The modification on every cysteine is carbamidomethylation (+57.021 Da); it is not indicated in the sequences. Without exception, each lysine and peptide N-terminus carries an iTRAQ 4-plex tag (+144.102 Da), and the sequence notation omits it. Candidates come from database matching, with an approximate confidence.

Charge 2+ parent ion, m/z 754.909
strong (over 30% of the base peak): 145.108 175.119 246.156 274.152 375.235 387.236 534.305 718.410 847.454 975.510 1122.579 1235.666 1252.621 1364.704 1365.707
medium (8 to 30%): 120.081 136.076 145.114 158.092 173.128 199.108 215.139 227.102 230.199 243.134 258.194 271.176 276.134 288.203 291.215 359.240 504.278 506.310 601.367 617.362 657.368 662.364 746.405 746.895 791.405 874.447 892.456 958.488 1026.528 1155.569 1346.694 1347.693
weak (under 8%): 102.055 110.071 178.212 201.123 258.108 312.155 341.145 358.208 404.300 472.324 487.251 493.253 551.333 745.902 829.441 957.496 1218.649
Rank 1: ELFQETLESLR [0.99]
Mods: only the fixed ones
Share of listed intensity explained: 68%
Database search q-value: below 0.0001
From protein: Myosin-14 (Myh14, Q6URW6)
Position in protein: 347-357
Organism: Mus musculus
Order not shown by the fragments: none
Peak assignments: 102.055 Imm-E; 120.081 Imm-F; 145.108 cleaved tag; 158.092 y1-NH3; 173.128 int. SL-CO; 175.119 y1; 201.123 int. SL; 215.139 int. TL; 243.134 int. LE; 246.156 a1; 258.108 int. QE; 271.176 y2-NH3; 274.152 b1; 276.134 int. FQ; 288.203 y2; 358.208 y3-NH3; 359.240 a2; 375.235 y3; 387.236 b2; 487.251 y4-NH3; 504.278 y4; 506.310 a3; 534.305 b3; 617.362 y5; 662.364 b4; 718.410 y6; 745.902 prec-H2O^2; 791.405 b5; 829.441 y7-H2O; 847.454 y7; 874.447 b6-H2O; 892.456 b6; 957.496 y8-H2O; 958.488 y8-NH3; 975.510 y8; 1122.579 y9; 1235.666 y10

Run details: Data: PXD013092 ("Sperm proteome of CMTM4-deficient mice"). Sampled organism(s): Mus musculus. The peptides result from digestion with trypsin. For these measurements the instrument was Q Exactive.